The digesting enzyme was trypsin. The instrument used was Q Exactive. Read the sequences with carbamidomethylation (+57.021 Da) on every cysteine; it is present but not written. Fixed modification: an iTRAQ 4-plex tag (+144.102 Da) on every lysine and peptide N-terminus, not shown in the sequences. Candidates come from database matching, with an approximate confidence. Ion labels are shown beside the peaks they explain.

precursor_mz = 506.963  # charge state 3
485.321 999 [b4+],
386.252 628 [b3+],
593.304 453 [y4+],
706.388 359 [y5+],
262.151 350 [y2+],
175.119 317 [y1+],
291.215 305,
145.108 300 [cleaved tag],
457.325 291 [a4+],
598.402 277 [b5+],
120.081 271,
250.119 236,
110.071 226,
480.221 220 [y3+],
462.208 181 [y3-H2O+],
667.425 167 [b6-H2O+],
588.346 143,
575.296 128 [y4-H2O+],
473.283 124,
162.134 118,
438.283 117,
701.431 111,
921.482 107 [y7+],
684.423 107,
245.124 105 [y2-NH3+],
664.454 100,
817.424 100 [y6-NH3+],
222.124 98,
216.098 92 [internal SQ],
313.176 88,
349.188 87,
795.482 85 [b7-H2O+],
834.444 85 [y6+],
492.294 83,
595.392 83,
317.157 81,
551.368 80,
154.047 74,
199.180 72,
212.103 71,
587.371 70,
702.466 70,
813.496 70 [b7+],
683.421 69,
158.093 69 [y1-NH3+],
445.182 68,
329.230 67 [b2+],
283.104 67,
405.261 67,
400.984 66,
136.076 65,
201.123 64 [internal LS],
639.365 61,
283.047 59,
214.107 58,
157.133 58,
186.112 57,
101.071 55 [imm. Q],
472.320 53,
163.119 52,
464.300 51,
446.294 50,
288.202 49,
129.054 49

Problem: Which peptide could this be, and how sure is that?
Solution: ALGVLSQLIW(diox)SR
Confidence: very likely, 90%

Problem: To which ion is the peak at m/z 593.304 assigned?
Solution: The ion observed at m/z 593.304 is y4+. It represents the last 4 residues (IWSR), charge 1+.

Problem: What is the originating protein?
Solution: Citrate synthase (Csl, Q80X68), residues 429 to 440.